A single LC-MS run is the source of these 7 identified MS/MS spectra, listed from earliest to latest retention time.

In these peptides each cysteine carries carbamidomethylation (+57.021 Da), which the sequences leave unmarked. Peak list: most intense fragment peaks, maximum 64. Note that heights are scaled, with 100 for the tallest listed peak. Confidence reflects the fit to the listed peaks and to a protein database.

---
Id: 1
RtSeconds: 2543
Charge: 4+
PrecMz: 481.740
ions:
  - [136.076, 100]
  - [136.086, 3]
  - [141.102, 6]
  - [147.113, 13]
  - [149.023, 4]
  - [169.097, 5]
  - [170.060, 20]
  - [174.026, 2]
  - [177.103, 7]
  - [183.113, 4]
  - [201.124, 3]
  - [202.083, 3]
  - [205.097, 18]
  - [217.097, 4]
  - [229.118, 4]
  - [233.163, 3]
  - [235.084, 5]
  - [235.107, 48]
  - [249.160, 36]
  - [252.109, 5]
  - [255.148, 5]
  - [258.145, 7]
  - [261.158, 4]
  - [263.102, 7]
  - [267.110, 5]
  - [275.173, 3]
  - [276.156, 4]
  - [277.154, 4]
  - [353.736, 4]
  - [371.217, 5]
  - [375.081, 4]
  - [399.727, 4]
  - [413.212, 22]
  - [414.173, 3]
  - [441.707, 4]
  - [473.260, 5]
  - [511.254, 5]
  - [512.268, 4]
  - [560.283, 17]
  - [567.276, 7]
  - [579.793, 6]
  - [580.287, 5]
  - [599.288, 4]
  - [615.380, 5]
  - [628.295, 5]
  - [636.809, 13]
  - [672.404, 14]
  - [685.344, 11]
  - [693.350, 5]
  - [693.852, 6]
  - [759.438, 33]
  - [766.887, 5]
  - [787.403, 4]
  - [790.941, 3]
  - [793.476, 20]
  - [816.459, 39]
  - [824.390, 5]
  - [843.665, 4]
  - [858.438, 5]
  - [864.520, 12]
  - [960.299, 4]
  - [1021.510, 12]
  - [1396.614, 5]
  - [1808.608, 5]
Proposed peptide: YLDFINHYANLFHEK
Posterior probability: 0.99
Alternative assignments: n/a
Chemical formula: C92H126N22O24 | Taxon: Homo sapiens
Annotated peaks:
Imm-Y: 136.08
int. YA: 235.11
a2: 249.16
y3: 413.21
y4: 560.28
y10++: 636.81
y1: 147.11
y8: 1021.51
int. DF: 263.10
y2-H2O: 258.15
y9++: 579.79
y11++ 13C: 693.85
y12++: 766.89
y13++: 824.39
y7: 858.44
int. HE: 267.11
y11++: 693.35
int. NH: 252.11
y8++: 511.25
y10-NH3++: 628.30
int. FI: 261.16
b2: 277.15
y6: 787.40
int. LD: 229.12
y2: 276.16
int. LD-CO: 201.12
int. FI-CO: 233.16

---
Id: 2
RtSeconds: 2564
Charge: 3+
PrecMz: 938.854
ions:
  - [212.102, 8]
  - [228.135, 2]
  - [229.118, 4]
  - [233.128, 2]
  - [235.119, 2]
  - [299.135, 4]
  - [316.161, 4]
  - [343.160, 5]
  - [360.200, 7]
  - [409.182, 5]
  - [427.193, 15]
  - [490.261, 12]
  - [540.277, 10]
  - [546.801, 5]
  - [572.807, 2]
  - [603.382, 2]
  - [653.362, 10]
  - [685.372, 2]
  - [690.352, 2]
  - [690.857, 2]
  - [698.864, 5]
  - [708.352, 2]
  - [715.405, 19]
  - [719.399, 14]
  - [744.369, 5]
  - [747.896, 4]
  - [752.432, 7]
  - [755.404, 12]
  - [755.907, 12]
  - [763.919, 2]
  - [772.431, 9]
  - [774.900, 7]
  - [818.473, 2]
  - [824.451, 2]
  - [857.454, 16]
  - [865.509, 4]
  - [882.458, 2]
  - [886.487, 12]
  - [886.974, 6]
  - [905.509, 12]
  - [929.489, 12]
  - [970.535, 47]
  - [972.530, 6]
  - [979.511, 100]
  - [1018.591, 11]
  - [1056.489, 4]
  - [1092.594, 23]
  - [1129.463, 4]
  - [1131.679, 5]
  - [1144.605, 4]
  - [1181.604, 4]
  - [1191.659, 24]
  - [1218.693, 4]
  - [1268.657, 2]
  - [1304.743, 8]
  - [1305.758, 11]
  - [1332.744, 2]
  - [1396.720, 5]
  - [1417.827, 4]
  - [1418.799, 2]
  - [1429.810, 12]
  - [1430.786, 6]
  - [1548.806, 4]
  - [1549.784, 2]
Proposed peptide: KQEWTAIIPNSQLIVIPYPHNVPR with an M+1 precursor
Posterior probability: 0.90
Alternative assignments: n/a
Chemical formula: C131H205N35O34 | Taxon: Homo sapiens
Annotated peaks:
y8: 979.51
b8: 970.54
y10: 1191.66
y9: 1092.59
b7: 857.45
int. PNSQ: 427.19
y6: 719.40
b13++ 13C: 755.91
b13++: 755.40
y8++: 490.26
y11 13C: 1305.76
int. PNSQLI: 653.36
int. PNSQL: 540.28
y11: 1304.74
int. PN: 212.10
y6++: 360.20
b12++: 698.86
b12: 1396.72
y9++: 546.80
b6: 744.37
int. PNS: 299.14
y12: 1417.83
y7: 882.46
int. PH: 235.12
b12-NH3++ 13C: 690.86
b11: 1268.66
b12-NH3++: 690.35

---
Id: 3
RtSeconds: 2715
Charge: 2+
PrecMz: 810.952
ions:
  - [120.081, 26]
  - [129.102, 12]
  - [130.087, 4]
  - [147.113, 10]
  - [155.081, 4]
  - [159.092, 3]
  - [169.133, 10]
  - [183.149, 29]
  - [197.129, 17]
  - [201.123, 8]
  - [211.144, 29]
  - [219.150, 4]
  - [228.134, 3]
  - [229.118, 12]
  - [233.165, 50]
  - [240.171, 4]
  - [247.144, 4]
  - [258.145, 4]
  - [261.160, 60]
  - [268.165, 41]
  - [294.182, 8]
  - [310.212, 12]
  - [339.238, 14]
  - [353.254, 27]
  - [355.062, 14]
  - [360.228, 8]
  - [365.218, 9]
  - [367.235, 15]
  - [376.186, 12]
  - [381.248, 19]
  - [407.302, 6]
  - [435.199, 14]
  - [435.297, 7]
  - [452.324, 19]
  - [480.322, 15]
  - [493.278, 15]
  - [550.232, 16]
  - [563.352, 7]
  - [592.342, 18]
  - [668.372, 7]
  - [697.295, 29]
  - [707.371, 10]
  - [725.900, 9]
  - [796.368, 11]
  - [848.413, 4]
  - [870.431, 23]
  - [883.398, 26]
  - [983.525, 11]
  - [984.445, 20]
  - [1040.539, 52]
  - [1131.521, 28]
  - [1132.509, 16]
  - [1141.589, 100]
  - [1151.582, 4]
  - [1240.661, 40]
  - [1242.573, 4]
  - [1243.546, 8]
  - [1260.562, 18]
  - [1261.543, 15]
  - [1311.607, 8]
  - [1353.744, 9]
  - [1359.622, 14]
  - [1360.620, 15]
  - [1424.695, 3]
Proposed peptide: LGPLVTGLYDVQAFK
Posterior probability: 0.99
Alternative assignments: n/a
Chemical formula: C77H121N17O21 | Taxon: Homo sapiens
Annotated peaks:
y10: 1141.59
y9: 1040.54
b3: 268.17
y11: 1240.66
int. PL: 211.14
int. PL-CO: 183.15
a4: 353.25
Imm-F: 120.08
y7: 870.43
a5: 452.32
b4: 381.25
y5: 592.34
b5: 480.32
y4: 493.28
int. GPLV: 367.24
int. PLV: 310.21
y1-H2O: 129.10
y8: 983.53
y6: 707.37
y1: 147.11
y3: 365.22
y12: 1353.74
y13++: 725.90
y2: 294.18
int. VT: 201.12
b6-H2O: 563.35
y12-H2O++: 668.37
y1-NH3: 130.09
int. VTG: 258.15
a3: 240.17
int. GP: 155.08
int. VQ: 228.13

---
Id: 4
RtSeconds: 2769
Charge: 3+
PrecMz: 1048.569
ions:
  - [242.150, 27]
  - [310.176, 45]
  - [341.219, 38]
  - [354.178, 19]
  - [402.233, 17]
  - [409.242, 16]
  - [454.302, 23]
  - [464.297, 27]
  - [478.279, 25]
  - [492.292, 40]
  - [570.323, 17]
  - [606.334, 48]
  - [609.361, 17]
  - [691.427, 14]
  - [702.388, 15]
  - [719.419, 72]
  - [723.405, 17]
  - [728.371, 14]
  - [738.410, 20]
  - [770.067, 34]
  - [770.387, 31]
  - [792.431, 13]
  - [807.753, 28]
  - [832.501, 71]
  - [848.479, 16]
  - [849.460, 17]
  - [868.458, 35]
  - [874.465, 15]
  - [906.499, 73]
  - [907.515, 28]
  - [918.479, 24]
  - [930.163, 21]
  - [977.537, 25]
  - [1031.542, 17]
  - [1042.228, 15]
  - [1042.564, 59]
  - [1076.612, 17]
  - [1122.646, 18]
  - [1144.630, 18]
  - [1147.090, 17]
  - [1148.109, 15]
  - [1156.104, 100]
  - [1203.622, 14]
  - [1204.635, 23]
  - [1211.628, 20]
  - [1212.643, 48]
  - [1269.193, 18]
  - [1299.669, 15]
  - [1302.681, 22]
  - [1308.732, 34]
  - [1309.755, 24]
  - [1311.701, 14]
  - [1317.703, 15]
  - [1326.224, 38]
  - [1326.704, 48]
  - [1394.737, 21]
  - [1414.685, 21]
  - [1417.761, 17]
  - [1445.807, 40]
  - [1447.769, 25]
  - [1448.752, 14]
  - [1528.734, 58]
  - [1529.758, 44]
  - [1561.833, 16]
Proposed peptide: AGLLHNILPSQSTDLHHSVGTELLSLVYK with an M+1 precursor
Posterior probability: 0.90
Alternative assignments: n/a
Chemical formula: C141H228N38O43 | Taxon: Homo sapiens
Annotated peaks:
y21++: 1156.10
b7: 719.42
b8: 832.50
parent-NH3+++: 1042.56
b6: 606.33
y22++: 1212.64
y2: 310.18
y13: 1445.81
b5: 492.29
int. NIL: 341.22
y24++: 1326.22
y12: 1308.73
b3: 242.15
a5: 464.30
int. LLHN: 478.28
b14: 1447.77
b25-NH3++: 1302.68
y25++: 1394.74
y23++: 1269.19
y10: 1122.65
b11: 1144.63
y5: 609.36
y13++: 723.41
y21-H2O++: 1147.09
b16++: 849.46
y3: 409.24
y15++: 848.48
parent-H2O+++: 1042.23
b7-NH3: 702.39
y24-NH3++: 1317.70
y22-H2O++: 1203.62
a7: 691.43

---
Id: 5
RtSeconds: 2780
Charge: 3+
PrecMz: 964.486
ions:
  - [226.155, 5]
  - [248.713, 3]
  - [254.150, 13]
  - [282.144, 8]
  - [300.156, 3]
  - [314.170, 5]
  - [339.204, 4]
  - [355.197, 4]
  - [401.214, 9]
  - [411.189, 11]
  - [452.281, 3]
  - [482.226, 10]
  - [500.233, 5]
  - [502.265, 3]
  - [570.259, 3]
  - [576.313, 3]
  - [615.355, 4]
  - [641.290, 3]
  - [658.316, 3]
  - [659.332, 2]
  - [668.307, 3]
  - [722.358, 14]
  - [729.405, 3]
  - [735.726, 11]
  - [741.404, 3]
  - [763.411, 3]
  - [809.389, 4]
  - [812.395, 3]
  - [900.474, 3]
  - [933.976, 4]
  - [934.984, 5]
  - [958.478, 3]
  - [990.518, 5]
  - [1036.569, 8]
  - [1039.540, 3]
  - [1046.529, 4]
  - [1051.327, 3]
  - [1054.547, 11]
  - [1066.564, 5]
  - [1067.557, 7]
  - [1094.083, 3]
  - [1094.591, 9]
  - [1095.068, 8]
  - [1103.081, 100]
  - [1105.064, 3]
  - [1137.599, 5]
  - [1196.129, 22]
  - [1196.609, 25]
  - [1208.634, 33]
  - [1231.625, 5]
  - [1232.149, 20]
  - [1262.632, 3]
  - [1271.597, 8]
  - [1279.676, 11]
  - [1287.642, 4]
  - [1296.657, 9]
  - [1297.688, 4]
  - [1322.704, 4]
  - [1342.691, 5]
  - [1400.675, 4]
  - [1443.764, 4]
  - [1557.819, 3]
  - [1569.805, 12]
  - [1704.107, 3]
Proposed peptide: EGLEAWPQLLQLLQHSTHSPHSPER with an M+1 precursor
Posterior probability: 0.85
Alternative assignments: EGLEAWPQ[+0.9840]LLQLLQHSTHSPHSPER 0.05
Chemical formula: C128H196N38O39 | Taxon: Homo sapiens
Annotated peaks (best match):
y19++: 1103.08
y20++: 1196.13
y6: 722.36
b4-H2O: 411.19
y18++: 1054.55
b5-H2O: 482.23
y19-H2O++ 13C: 1094.59
y3: 401.21
y11: 1271.60
b3-H2O: 282.14
y17++: 990.52
b10: 1137.60
y21++: 1231.63
int. LEA: 314.17
b5: 500.23
y16++: 933.98
int. PQL: 339.20
y22-NH3++: 1287.64
y7: 809.39
y19-H2O++: 1094.08
b6-H2O: 668.31
parent-NH3+++: 958.48
b3: 300.16

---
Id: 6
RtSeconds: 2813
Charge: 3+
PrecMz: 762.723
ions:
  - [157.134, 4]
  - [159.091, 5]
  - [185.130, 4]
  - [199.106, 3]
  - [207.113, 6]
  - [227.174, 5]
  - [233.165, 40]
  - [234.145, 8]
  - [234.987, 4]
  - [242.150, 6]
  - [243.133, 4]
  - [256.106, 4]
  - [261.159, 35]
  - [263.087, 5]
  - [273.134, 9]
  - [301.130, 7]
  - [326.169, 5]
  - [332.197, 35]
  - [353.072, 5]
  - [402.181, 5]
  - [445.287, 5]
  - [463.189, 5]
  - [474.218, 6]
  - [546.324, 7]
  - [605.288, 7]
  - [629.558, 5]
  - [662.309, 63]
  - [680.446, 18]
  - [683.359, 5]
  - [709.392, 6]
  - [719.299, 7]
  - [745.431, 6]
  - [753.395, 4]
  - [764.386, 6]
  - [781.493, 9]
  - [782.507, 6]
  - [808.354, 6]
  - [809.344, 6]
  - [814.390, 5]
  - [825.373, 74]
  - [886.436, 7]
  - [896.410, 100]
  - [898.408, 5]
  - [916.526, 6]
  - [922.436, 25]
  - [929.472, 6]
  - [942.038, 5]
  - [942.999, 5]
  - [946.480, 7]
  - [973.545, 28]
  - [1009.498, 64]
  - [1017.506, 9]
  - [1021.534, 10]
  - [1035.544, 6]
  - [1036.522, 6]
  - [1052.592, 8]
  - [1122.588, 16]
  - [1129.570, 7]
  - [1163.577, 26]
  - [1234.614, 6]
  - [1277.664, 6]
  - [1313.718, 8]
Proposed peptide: FLAITTDCLQLLAYGNQESK with an M+1 precursor
Posterior probability: 0.90
Alternative assignments: n/a
Chemical formula: C101H161N25O33S
Annotated peaks:
y8: 896.41
y7: 825.37
y9: 1009.50
y6: 662.31
a2: 233.17
b2: 261.16
b3: 332.20
b10: 1163.58
b8: 922.44
y10: 1122.59
b9-H2O: 1017.51
y2: 234.15
b5: 546.32
y5: 605.29
int. LQ: 242.15
y7-NH3: 808.35
y4-NH3: 474.22
int. CLQ: 402.18
int. LL: 227.17
b4: 445.29
int. LA-CO: 157.13
int. LA: 185.13

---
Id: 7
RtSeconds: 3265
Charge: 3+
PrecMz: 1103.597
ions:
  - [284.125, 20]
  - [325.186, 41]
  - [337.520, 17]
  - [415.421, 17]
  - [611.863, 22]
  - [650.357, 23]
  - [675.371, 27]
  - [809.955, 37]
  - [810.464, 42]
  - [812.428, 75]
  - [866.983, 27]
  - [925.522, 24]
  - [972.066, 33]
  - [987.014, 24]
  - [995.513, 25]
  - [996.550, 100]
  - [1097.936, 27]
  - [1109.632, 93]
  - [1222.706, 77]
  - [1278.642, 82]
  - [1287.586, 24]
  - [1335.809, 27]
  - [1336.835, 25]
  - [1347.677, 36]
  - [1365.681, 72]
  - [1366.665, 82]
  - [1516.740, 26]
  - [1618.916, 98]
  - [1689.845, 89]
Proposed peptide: LLGTQHGEGNSALSPLNPGELLIALHNIDSVK with an M+1 precursor
Posterior probability: 0.90
Alternative assignments: n/a
Chemical formula: C145H239N41O47 | Taxon: Homo sapiens
Annotated peaks:
y9: 996.55
y15: 1618.92
y10: 1109.63
b17: 1689.85
b13: 1278.64
y11: 1222.71
y7: 812.43
b14: 1365.68
y15++ 13C: 810.46
int. PLN: 325.19
y15++: 809.96
b14-H2O: 1347.68
y18++: 972.07
y16++: 866.98
y12: 1335.81
y6: 675.37
y8: 925.52
b6: 650.36
y11++: 611.86
int. PGE: 284.13

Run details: The sample was prepared from Homo sapiens. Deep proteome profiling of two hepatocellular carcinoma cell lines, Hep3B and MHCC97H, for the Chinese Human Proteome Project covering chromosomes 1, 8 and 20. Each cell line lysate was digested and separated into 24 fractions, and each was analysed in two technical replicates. The sample: run type: fraction series; strain: MHCC97H; material: cells; health: hepatocellular carcinoma; method: Q Exactive, data-dependent LC-MS/MS; fraction: fraction 18. Frag. method: HCD.